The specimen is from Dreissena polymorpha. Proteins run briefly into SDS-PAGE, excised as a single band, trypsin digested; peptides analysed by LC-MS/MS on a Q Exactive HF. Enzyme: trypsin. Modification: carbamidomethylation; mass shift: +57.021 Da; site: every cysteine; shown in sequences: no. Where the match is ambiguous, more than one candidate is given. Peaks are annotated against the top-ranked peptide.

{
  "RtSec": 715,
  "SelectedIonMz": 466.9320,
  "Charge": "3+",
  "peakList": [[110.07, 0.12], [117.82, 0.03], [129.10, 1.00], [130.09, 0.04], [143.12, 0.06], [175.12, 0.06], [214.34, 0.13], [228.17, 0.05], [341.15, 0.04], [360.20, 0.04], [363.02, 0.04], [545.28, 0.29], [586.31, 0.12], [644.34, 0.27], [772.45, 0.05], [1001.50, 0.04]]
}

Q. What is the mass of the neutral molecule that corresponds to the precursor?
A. Take the m/z, subtract 1.00728, multiply what remains by 3, and you get 1397.774 Da.

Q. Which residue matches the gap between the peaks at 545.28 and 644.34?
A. The residue matching the gap of 99.06 is valine (V), residue mass 99.07.

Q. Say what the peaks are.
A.
545.28 → y5
644.34 → y6
586.31 → y11 2+
175.12 → y1
772.45 → y7
228.17 → b2
1001.50 → y9
360.20 → y3

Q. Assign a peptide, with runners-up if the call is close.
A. VKAVDNKVNAANR
Reliability: 99%

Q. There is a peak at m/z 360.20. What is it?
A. m/z: 360.20 | Ion: y3 | Description: the last 3 residues (ANR), charge 1+

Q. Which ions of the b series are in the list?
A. b2.

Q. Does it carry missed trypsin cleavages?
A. n = 2; after K2 and K7.